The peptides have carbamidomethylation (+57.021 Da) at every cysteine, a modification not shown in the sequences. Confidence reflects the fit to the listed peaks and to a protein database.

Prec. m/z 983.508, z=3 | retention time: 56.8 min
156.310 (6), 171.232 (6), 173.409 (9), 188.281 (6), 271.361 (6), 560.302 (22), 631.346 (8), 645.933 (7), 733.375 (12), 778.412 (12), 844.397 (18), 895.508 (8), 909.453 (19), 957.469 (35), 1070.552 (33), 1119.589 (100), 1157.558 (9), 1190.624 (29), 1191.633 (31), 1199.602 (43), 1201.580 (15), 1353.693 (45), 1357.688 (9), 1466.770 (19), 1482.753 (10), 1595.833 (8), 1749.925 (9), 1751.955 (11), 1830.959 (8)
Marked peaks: y6+ (778.412), y7+ (909.453), y9+ (1119.589), y9++ (560.302), y10+ (1190.624), y11+ (1353.693), y12+ (1466.770), y15+ (1749.925), b7+ (844.397), b8+ (957.469), b9+ (1070.552), b10+ (1199.602), b13+ (1482.753), b14+ (1595.833), PSVLYA internal (631.346), y10+ iso1 (1191.633)
Match: EHTLYEALIEPSVLYAPIMLEFVDR
Confidence: probable, 90%
Modified residues: none
Formula: C137H210N30O40S
Intensity explained: 80%
Bonds covered: 10 of 24
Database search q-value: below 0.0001

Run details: This one is from Ferrimicrobium acidiphilum DSM 19497. The sample: strain: DSM 19497; material: cells. The protease used was trypsin. Spectra were recorded on Orbitrap Fusion using HCD fragmentation.